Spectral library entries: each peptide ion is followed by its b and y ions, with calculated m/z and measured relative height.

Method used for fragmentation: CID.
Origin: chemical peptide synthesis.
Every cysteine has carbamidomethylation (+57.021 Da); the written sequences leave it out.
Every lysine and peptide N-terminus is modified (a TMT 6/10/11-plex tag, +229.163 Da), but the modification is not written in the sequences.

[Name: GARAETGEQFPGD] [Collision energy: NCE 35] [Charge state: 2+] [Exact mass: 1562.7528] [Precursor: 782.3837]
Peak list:
{288.12, 23} y3, {358.23, 2} b2, {435.19, 7} y4, {436.74, 5} b7++, {501.26, 18} b8++, {514.33, 2} b3, {563.25, 2} y5, {565.29, 56} b9++
{585.37, 2} b4, {603.77, 2} y11++, {638.83, 100} b10++, {687.35, 18} b11++, {714.41, 8} b5, {715.86, 8} b12++, {815.46, 1} b6, {850.36, 1} y8
{872.48, 2} b7, {1001.52, 8} b8, {1129.58, 10} b9, {1276.65, 14} b10, {1277.58, 55} y12

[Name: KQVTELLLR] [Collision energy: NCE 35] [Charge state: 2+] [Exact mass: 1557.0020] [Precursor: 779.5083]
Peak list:
{372.73, 7} y6++, {401.29, 7} y3, {458.31, 4} b4++, {514.37, 43} y4, {522.83, 71} b5++, {579.37, 100} b6++, {587.43, 21} b1, {635.91, 82} b7++
{643.41, 71} y5, {692.45, 32} b8++, {715.49, 14} b2, {744.46, 11} y6, {814.56, 11} b3, {843.53, 7} y7, {915.60, 11} b4, {971.59, 36} y8
{1044.65, 36} b5, {1157.73, 14} b6, {1270.81, 25} b7, {1383.90, 46} b8

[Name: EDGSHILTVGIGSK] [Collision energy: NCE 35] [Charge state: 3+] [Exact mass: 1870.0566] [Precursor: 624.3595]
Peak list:
{359.21, 1} b1, {376.28, 33} y1, {378.18, 20} b5++, {395.26, 2} y6++, {434.72, 15} b6++, {445.78, 2} y7++, {463.31, 44} y2, {474.24, 5} b2
{491.26, 25} b7++, {502.32, 6} y8++, {520.33, 96} y3, {531.26, 1} b3, {541.79, 27} b8++, {558.86, 4} y9++, {591.32, 28} b9++, {618.29, 8} b4
{633.41, 20} y4, {670.91, 6} y11++, {676.37, 100} b11++, {690.43, 72} y5, {699.42, 1} y12++, {704.89, 87} b12++, {748.40, 34} b13++, {755.35, 9} b5
{756.93, 2} y13++, {789.50, 14} y6, {868.44, 9} b6, {890.55, 12} y7, {981.52, 2} b7, {1003.63, 4} y8